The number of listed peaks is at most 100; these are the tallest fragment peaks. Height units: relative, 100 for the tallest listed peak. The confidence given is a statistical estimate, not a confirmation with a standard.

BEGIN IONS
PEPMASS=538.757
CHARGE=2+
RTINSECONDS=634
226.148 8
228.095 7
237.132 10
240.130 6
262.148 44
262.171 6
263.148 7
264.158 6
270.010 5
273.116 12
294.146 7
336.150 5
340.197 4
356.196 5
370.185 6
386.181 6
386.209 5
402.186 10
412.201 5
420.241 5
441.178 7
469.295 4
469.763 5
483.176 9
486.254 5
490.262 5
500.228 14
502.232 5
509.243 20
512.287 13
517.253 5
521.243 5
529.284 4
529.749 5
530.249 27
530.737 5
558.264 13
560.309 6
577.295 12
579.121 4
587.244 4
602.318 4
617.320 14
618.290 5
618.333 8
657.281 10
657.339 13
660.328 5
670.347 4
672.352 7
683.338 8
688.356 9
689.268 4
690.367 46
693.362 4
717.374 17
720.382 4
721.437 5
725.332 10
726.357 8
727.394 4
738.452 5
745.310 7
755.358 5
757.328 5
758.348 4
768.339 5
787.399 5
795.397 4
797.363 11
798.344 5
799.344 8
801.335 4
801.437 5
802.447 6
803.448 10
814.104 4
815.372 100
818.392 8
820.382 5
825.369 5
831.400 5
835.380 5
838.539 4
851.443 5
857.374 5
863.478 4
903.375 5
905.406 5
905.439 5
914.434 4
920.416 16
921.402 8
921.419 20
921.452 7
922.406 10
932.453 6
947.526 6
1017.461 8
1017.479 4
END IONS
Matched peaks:
* 262.148 = y2+ +SR
* 490.262 = y4+ +LD
* 577.295 = y5+ +S
* 920.416 = y8+ +PMD
* 500.228 = b4+
* 815.372 = b7+ +SLD
* 237.132 = b2-NH3+
* 797.363 = b7-H2O+
* 798.344 = b7-NH3+
* 530.249 = p-NH3++
Peptide call: RPMDSLDSR 99%
Modifications: none
Calculated mass: 1075.5080 Da
Matched intensity: 28%
Cleavages seen: 4 of 8
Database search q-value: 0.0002
From protein: Signal transducer and activator of transcription 5A (STAT5A, P42229)
Residues: 770-778
Precursor neutral mass: 1075.499 Da
Order not fixed by the main ion series: P2-D4, L6-D7, S8-R9

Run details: Origin (species): Homo sapiens. Sample details: material: esophagogastric junction tissue. Proteins were subjected to digestion with trypsin. Analysis was carried out on autoflex.